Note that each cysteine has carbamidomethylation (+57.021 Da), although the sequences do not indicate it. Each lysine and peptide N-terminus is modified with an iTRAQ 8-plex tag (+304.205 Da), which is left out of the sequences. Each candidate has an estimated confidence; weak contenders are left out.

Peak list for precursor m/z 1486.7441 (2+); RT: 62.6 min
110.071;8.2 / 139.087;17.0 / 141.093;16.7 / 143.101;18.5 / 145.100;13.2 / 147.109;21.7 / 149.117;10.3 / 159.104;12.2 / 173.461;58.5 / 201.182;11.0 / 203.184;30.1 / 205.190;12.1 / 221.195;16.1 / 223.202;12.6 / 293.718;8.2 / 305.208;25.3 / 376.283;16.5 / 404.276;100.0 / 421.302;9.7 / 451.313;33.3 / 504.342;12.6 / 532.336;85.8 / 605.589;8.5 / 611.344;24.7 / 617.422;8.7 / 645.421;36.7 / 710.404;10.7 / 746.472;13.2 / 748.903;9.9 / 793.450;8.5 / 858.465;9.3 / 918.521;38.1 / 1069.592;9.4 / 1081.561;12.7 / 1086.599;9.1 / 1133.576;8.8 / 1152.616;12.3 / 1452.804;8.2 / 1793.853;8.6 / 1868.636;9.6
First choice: VQITGDYASGVTVEDFEM[Oxidation]VCK [0.99]
Modified residues: oxidation on M18
Calculated monoisotopic mass: 2971.4768 Da
Precursor error: -1.1 ppm
Species: Sus scrofa
Neutral mass: 2971.474 Da
Stretches of unproven order: G5-D6, S9-D15, F16-M18
Annotation: [(451.313, "y1"), (611.344, "y2"), (710.404, "y3"), (1133.576, "y6"), (404.276, "b1"), (532.336, "b2"), (645.421, "b3"), (746.472, "b4"), (918.521, "b6"), (1081.561, "b7"), (1152.616, "b8"), (793.450, "y4-CH4SO"), (376.283, "a1"), (504.342, "a2"), (617.422, "a3")]

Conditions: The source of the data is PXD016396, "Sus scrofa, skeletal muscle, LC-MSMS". Sample from Sus scrofa domesticus. Recorded for this sample: run type: fraction series; strain: Duroc x Landrace x Large White crossbred; material: longissimus dorsi skeletal muscle; multiplexed diets: control (1.31% lysine), lysine deficiency (0.83% lysine), lysine rescue, pooled reference; fraction: 12. Digestion: trypsin. Fragment spectra were generated by HCD and measured on Orbitrap Fusion.